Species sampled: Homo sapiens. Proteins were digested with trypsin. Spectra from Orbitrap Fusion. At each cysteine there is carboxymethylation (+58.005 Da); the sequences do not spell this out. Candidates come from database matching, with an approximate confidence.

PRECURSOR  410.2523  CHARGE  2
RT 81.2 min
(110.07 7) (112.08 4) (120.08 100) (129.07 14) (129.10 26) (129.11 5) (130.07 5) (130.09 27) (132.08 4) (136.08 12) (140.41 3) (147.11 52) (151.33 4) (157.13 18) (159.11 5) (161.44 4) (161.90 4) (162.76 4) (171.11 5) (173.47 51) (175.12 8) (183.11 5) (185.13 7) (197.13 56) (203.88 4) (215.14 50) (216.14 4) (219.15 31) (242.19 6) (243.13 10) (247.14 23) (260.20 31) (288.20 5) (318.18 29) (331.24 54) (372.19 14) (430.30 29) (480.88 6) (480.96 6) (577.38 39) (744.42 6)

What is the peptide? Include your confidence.
EIFVAIK
Reliability: 0.99

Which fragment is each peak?
F immonium (120.08), y1-18 (129.10), y1-17 (130.09), y1 (147.11), internal-AI-28 (157.13), internal-VA (171.11), internal-AI (185.13), a2 (215.14), internal-FV-28 (219.15), y2-18 (242.19), b2 (243.13), internal-FV (247.14), y2 (260.20), internal-FVA (318.18), y3 (331.24), b3-18 (372.19), y4 (430.30), y5 (577.38)

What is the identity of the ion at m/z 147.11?
Assignment for m/z 147.11: y1, i.e. the last residue (K), charge 1+.